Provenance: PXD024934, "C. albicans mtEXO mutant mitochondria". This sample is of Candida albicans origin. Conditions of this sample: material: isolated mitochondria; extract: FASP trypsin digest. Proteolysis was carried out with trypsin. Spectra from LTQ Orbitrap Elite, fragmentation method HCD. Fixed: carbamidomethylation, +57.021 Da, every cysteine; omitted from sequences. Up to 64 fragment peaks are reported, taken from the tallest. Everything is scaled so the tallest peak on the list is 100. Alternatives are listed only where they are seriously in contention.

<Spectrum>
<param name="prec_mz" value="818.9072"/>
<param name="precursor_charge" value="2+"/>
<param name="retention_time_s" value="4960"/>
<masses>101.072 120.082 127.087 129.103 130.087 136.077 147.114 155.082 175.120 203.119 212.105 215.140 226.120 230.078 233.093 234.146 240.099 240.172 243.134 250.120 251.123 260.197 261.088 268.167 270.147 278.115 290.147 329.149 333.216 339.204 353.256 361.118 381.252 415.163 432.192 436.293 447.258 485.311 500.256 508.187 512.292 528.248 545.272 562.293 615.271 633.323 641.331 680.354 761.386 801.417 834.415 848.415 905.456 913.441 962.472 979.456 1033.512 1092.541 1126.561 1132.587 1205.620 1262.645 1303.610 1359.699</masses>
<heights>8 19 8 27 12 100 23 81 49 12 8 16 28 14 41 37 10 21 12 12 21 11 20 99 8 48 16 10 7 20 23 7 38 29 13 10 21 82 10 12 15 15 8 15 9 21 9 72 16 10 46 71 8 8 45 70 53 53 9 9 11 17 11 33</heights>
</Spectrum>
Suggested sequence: YNPGLLMSQADNVSK
Certainty: 99%
Runners-up: -
Molecular formula: C70H113N19O24S
Calculated monoisotopic mass: 1635.7927 Da
Bond coverage: 12 of 14
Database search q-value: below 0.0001
Protein: ATP synthase assembly factor FMC1, mitochondrial (CAALFM_C109620CA, Q5APE0)
Protein positions: 129-143
Organism: Candida albicans
Measured neutral mass: 1635.800 Da
Order taken from the database: Y1-N2, A10-D11
Assignments: 101.072 = immonium Q; 127.087 = int(PG-CO); 129.103 = y1-H2O; 130.087 = y1-NH3; 136.077 = immonium Y; 147.114 = y1; 155.082 = int(PG); 212.105 = int(NP); 230.078 = int(DN); 234.146 = y2; 250.120 = a2; 261.088 = b2-NH3; 268.167 = int(PGL); 278.115 = b2; 329.149 = int(DNV); 333.216 = y3; 381.252 = int(PGLL); 415.163 = b4-NH3; 432.192 = b4; 447.258 = y4; 512.292 = int(PGLLM); 528.248 = b5-NH3; 545.272 = b5; 633.323 = y6; 641.331 = b6-NH3; 680.354 = y13++; 761.386 = y7; 848.415 = y8; 979.456 = y9; 1092.541 = y10; 1205.620 = y11; 1262.645 = y12; 1359.699 = y13